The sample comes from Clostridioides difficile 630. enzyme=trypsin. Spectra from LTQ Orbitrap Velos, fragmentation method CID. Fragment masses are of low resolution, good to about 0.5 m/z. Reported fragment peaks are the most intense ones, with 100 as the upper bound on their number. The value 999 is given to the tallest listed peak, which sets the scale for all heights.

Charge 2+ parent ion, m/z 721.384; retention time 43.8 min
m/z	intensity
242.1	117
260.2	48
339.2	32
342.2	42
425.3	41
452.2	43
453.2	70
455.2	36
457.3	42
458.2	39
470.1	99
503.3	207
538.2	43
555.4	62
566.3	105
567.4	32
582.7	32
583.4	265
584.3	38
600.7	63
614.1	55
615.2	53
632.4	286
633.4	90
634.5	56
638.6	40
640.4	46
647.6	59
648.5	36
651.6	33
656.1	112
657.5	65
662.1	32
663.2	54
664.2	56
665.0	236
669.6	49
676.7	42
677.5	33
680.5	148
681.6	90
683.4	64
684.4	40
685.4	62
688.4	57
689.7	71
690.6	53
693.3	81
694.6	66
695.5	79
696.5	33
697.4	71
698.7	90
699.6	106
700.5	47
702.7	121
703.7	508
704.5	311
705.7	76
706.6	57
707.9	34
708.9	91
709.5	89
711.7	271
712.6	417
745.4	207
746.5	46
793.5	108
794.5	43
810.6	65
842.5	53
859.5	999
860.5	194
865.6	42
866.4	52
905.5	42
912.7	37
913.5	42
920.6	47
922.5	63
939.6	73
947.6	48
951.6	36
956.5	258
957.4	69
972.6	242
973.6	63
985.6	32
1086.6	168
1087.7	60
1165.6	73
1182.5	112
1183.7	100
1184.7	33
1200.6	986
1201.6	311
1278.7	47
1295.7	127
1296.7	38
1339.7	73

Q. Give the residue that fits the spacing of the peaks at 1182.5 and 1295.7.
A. Gap of 113.2 observed, consistent with residue mass 113.1 for leucine or isoleucine (L/I).

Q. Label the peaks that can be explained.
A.
y7	859.5
y10	1200.6
precursor-18^2	712.6
y10 13C	1201.6
y5	632.4
b5	583.4
y8	972.6
y11^2	665.0
y4	503.3
y6	745.4
y7 13C	860.5
y9	1086.6
b11	1295.7
b2	242.1
b10	1182.5
b7-17	793.5
b5-17	566.3
b10 13C	1183.7
b4	470.1
y5 13C	633.4
b8	939.6
b10-17	1165.6
b6	697.4
b4-17	453.2
b7	810.6
y8 13C	973.6
b8-17	922.5
a5	555.4
y9 13C	1087.7
y7-17	842.5
y2	260.2
b11-17	1278.7
y6 13C	746.5
b7-17 13C	794.5
b4-18	452.2
b5 13C	584.3
b11 13C	1296.7
b5-17 13C	567.4
b3-17	339.2

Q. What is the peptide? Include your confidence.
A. IQNNINLENEIK
Assignment confidence: near certain, 99%

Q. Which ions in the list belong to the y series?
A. y2, y4, y5, y6, y7, y8, y9, y10 and y11.

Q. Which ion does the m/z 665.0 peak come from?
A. m/z 665.0 is due to y11^2, that is, the last 11 residues (QNNINLENEIK), charge 2+.